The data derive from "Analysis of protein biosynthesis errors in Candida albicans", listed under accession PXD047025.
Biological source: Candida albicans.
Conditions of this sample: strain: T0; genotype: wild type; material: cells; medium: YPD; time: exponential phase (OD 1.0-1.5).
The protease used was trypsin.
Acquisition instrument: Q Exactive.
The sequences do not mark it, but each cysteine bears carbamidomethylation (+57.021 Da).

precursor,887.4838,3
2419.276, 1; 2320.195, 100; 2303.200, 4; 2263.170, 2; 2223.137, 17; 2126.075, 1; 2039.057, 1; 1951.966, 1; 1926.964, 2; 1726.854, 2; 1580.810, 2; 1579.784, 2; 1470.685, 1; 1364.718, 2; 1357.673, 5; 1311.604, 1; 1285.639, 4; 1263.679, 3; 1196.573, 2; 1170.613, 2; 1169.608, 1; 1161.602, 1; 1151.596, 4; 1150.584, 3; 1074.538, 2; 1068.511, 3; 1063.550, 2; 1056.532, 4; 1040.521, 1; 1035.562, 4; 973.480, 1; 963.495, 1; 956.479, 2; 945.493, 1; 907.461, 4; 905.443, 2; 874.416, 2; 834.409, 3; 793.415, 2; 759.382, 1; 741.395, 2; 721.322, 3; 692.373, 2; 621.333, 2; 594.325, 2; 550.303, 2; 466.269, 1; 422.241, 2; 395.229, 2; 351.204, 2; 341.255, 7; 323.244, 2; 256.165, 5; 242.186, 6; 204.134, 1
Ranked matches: unknown
Measured neutral mass: 2659.430 Da